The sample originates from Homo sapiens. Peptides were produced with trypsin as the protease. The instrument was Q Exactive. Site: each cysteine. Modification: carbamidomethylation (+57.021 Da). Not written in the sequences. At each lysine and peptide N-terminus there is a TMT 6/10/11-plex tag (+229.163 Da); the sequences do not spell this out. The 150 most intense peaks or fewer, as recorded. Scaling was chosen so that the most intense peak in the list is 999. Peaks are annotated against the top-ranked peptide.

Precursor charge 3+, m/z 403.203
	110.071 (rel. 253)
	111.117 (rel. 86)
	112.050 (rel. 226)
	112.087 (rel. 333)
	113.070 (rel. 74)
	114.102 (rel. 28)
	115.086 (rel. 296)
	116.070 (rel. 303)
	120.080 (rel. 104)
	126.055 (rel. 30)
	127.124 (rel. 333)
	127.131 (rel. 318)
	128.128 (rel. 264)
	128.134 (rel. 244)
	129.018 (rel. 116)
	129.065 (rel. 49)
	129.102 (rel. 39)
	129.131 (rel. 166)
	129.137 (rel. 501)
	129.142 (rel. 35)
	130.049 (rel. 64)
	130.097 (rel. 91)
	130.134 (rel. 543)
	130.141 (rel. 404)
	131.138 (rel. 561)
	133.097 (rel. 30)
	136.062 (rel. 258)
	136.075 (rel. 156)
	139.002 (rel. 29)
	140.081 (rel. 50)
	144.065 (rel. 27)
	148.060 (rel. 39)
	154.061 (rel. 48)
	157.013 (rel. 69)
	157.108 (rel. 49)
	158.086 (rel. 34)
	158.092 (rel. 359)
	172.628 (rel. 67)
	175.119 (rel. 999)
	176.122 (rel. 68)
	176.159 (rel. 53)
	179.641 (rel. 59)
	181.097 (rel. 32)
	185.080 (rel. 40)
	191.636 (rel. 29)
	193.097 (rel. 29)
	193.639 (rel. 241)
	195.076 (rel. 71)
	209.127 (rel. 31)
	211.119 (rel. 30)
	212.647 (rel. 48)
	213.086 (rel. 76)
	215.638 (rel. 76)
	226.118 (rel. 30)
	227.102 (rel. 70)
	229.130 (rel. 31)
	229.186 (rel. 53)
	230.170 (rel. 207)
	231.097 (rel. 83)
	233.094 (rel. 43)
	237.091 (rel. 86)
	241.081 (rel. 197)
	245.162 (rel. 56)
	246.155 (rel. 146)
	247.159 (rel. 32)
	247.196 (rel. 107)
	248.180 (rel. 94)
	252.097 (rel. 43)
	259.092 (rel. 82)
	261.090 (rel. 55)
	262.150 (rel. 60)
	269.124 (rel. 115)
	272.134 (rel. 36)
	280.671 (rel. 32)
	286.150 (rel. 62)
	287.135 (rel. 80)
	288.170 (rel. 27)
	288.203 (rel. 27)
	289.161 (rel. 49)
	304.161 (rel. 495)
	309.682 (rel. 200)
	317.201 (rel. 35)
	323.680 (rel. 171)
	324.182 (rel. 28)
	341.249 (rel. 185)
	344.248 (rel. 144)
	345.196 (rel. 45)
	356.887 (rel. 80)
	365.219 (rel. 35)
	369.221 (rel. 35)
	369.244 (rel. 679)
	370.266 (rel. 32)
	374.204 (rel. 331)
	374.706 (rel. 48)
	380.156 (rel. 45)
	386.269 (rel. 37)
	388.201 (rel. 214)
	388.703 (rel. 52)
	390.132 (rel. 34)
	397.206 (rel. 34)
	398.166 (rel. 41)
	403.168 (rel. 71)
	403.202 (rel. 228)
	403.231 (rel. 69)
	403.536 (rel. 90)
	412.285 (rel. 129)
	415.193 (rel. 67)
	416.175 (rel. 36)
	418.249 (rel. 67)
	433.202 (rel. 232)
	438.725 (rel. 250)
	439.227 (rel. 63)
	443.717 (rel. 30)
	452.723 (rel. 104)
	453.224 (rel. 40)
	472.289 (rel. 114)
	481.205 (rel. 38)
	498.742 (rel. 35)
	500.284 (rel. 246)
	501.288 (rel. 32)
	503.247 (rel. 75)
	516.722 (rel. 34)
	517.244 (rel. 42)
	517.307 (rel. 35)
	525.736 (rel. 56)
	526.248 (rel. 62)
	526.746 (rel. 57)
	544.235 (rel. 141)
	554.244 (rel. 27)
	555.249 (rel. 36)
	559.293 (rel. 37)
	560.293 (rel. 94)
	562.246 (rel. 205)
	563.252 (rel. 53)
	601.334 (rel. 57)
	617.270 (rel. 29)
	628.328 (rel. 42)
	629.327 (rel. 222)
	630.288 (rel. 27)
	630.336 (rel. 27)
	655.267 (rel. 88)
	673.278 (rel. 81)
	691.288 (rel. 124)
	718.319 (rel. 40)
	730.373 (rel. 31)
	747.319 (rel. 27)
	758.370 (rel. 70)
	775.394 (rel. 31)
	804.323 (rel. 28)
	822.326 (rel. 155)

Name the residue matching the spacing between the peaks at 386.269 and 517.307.
The observed gap, 131.038, agrees with the residue mass of methionine (M), 131.040.

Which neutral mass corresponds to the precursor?
1206.587 Da, from (m/z − 1.00728) × 3.

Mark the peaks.
112.087 immonium R-NH3
127.124 tag reporter
127.131 tag reporter
128.128 tag reporter
128.134 tag reporter
129.131 tag reporter
129.137 tag reporter
129.142 tag reporter
130.134 tag reporter
130.141 tag reporter
131.138 tag reporter
157.108 y1-H2O
158.092 y1-NH3
175.119 y1
176.122 y1+i
193.639 b1²⁺
230.170 tag ion
286.150 y2-H2O
287.135 y2-NH3
304.161 y2
323.680 b3²⁺
324.182 b3²⁺+i
386.269 b1
388.201 b4²⁺
388.703 b4²⁺+i
390.132 internal MEE
403.202 prec³⁺
403.536 prec³⁺+i
415.193 y3-H2O
416.175 y3-NH3
433.202 y3
443.717 b5-H2O²⁺
452.723 b5²⁺
453.224 b5²⁺+i
500.284 b2-NH3
501.288 b2-NH3+i
517.244 b6²⁺
517.307 b2
544.235 y4-H2O
562.246 y4
563.252 y4+i
629.327 b3-NH3
630.336 b3-NH3+i
673.278 y5-H2O
691.288 y5
758.370 b4-NH3
775.394 b4
804.323 y6-H2O
822.326 y6

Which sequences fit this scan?
RMEEEER
Match probability: 99%

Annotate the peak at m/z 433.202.
The peak at m/z 433.202 comes from y3, that is, the last 3 residues (EER), charge 1+.

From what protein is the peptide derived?
Plectin (PLEC, Q15149), residues 1480 to 1486.

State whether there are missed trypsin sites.
Uncut after R1; total 1.

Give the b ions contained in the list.
b1, b2, b3, b4, b5 and b6.